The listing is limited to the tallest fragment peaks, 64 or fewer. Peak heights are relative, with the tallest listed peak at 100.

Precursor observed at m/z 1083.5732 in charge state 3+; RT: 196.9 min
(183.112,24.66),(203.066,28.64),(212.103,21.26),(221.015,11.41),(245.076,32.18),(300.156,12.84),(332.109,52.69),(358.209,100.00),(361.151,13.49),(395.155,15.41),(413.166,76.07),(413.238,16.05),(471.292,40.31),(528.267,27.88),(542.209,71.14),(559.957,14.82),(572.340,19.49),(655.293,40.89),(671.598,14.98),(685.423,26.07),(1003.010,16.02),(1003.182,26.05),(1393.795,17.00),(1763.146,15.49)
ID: [-17.0265]-QVSDEIADLDLALSALEAEIEELLLTLPNK
Confidence: 0.60
Other candidates: another sequence or form, probability 0.40
Observed mass: 3247.698 Da
Fragment ions: {"y3": 358.209, "b4": 413.166, "b5": 542.209, "internal-SDE": 332.109, "b6": 655.293, "y4": 471.292, "internal-DE": 245.076, "internal-SD": 203.066, "y6": 685.423, "a2": 183.112, "internal-PN": 212.103, "y5": 572.340, "y12-H2O": 1393.795, "internal-IADL": 413.238, "b4-H2O": 395.155, "internal-IAD": 300.156}

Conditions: Source organism: Chlorobaculum tepidum TLS. Conditions of this sample: material: whole cell lysate; time: 40 hours post incubation. The enzyme used for digestion was trypsin. Ion dissociation was performed by HCD.